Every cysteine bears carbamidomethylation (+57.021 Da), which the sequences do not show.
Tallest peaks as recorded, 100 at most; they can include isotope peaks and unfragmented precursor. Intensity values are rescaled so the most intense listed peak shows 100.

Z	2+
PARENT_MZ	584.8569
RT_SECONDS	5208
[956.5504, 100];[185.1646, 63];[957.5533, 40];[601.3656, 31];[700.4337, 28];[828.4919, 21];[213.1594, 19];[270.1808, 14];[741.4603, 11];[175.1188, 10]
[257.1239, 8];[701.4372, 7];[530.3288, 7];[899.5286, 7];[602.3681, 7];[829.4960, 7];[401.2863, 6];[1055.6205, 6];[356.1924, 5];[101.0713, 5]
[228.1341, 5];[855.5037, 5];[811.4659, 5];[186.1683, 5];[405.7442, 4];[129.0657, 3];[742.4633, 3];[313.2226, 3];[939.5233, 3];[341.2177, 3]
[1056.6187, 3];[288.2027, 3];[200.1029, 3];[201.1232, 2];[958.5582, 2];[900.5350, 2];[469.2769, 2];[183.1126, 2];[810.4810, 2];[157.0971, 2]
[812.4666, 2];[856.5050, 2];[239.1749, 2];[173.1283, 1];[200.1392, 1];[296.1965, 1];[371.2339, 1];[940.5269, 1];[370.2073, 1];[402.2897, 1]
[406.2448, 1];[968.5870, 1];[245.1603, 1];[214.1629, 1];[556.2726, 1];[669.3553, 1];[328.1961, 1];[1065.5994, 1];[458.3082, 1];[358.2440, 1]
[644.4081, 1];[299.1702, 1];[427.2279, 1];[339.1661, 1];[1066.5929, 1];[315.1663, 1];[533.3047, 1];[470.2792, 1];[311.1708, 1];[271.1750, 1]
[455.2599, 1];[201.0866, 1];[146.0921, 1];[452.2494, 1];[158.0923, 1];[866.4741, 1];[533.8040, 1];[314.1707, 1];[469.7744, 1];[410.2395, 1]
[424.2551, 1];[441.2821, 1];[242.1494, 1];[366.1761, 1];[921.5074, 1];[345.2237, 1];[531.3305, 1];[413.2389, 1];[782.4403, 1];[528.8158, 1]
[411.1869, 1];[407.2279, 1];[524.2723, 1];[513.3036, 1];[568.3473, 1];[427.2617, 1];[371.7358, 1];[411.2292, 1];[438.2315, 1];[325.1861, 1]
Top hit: LVGAQVAELIR (confidence 99%)
Chemical formula: C52H93N15O15; Intensity explained: 88%; Order not shown by the fragments: none
Fragment assignments:
m/z 956.5504: y9
m/z 185.1646: a2
m/z 957.5533: y9 isotope
m/z 601.3656: y5
m/z 700.4337: y6
m/z 828.4919: y7
m/z 213.1594: b2
m/z 270.1808: b3
m/z 175.1188: y1
m/z 257.1239: internal GAQ
m/z 701.4372: y6 isotope
m/z 530.3288: y4
m/z 899.5286: y8
m/z 602.3681: y5 isotope
m/z 829.4960: y7 isotope
m/z 401.2863: y3
m/z 1055.6205: y10
m/z 356.1924: internal VGAQ
m/z 101.0713: imm. Q
m/z 228.1341: internal QV
m/z 811.4659: y7-NH3
m/z 186.1683: a2 isotope
m/z 405.7442: y7-H2O++
m/z 129.0657: internal GA
m/z 313.2226: a4
m/z 939.5233: y9-NH3
m/z 341.2177: b4
m/z 1056.6187: y10 isotope
m/z 288.2027: y2
m/z 200.1029: internal AQ
m/z 958.5582: y9 2nd isotope
m/z 900.5350: y8 isotope
m/z 469.2769: b5
m/z 810.4810: y7-H2O
m/z 157.0971: internal VG
m/z 812.4666: y7-NH3 isotope
m/z 200.1392: internal QV-CO
m/z 940.5269: y9-NH3 isotope
m/z 370.2073: internal AQVA
m/z 402.2897: y3 isotope
m/z 406.2448: y7-H2O++ isotope
m/z 214.1629: b2 isotope
m/z 299.1702: internal AQV
m/z 470.2792: b5 isotope
m/z 271.1750: y2-NH3
m/z 201.0866: internal AE
m/z 452.2494: b5-NH3
m/z 158.0923: y1-NH3
m/z 314.1707: internal AEL
m/z 441.2821: a5
m/z 531.3305: y4 isotope
m/z 413.2389: internal VAEL
m/z 513.3036: y4-NH3
m/z 568.3473: b6
Probably co-isolated: LSINPSVLAVR [z=2] - b2 201.1232, y3 345.2237, y4 458.3082, y6 644.4081, y7 741.4603, y8 855.5037, y9 968.5870

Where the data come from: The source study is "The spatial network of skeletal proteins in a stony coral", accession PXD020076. The sample was sourced from Stylophora pistillata. The sample: material: skeleton (cleaned skeletal powder); treatment: BS3 cross-linking; extract: EDTA-insoluble skeletal organic matrix. Proteins were subjected to digestion with trypsin. The data come from Q Exactive HF.